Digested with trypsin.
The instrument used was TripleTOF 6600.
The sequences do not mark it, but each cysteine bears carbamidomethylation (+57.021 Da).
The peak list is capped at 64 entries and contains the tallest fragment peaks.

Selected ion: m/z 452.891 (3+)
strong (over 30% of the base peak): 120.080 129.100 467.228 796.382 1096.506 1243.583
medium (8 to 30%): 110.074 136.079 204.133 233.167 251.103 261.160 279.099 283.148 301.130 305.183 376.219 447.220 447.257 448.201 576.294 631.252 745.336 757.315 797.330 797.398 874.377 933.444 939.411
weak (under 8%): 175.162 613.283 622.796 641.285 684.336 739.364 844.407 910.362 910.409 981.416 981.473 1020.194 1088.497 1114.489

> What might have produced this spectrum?
1. IFYHGYEAATGK, probability 99%

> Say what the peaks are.
- imm(F), 120.080
- y2, 204.133
- a2, 233.167
- b2, 261.160
- YH internal, 301.130
- y3, 305.183
- y4, 376.219
- precursor-NH3+++, 447.220
- y5, 447.257
- FYH internal, 448.201
- y9++, 467.228
- y6, 576.294
- y11-H2O++, 613.283
- y7, 739.364
- y8, 796.382
- b7, 910.409
- y9, 933.444
- y10, 1096.506
- y11, 1243.583

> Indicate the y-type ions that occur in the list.
y2, y3, y4, y5, y6, y7, y8, y9, y10 and y11.

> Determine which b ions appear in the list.
b2 and b7.